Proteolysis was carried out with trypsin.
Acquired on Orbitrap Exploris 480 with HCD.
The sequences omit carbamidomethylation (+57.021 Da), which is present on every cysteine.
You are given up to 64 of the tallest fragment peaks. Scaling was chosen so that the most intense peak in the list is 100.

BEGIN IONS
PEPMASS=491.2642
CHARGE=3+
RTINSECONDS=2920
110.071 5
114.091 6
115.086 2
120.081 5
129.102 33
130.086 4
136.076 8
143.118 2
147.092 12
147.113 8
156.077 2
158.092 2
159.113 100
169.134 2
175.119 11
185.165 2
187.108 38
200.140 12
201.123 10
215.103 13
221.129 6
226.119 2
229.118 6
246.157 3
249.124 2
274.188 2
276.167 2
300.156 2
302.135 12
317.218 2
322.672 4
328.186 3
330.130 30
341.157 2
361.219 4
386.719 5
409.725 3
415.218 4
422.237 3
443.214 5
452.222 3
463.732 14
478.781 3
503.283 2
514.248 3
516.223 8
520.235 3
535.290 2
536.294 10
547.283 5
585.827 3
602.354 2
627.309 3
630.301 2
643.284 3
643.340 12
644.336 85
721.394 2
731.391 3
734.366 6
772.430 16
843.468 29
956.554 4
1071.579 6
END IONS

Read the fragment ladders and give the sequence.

Precursor m/z = 491.2642, charge = 3+, neutral mass = 1470.771 Da.

y-ion series, C-terminus onward, starting at 19.018 (water plus a proton):
y1 175.119: +156.101 = R
y2 274.188: +99.069 = V
y3 361.219: +87.031 = S
y(n) 547.283: +186.064 = a gap that may be W, or A + D, or E + G (this step gives no order)
y(n) 644.336: +97.053 = P
y(n) 772.430: +128.094 = K
y(n) 843.468: +71.038 = A
y(n) 956.554: +113.086 = L/I
y(n) 1071.579: +115.025 = D
Mass difference, last y ion to MH+: 400.20 = an open gap

b ions: N-terminus first, starting mass one proton (1.007):
b2 187.108: +186.101 = a gap that may be S + V (this step gives no order)
b3 302.135: +115.027 = D

Between the cleavages of b 302.135 and y 1071.579, by the precursor mass: 99.07 = V

The steps fix [186.101]DVDLAKP[186.064]SVR, where a mass stands for residues that they leave open. Any L could be I.

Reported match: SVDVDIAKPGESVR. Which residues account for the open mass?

186.101 Da is SV, whose residues add up to 186.100.
186.064 Da is GE, whose residues add up to 186.064.
The peptide's calculated mass is 1470.768 Da.

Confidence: 99%
Peak annotations: 159.113: a2, 644.336: y6, 187.108: b2, 330.130: int. DVD, 843.468: y8, 772.430: y7, 215.103: int. VD, 643.340: y12++, 200.140: int. AK, 302.135: b3, 175.119: y1, 201.123: int. DI-CO, 536.294: y10++, 1071.579: y10, 229.118: int. DI, 443.214: int. DVDI, 547.283: y5, 386.719: y7++, 322.672: y6++, 956.554: y9, 361.219: y3, 585.827: y11++, 478.781: y9++, 627.309: y6-NH3, 328.186: int. VDI, 422.237: y8++, 300.156: int. DIA, 158.092: y1-NH3, 274.188: y2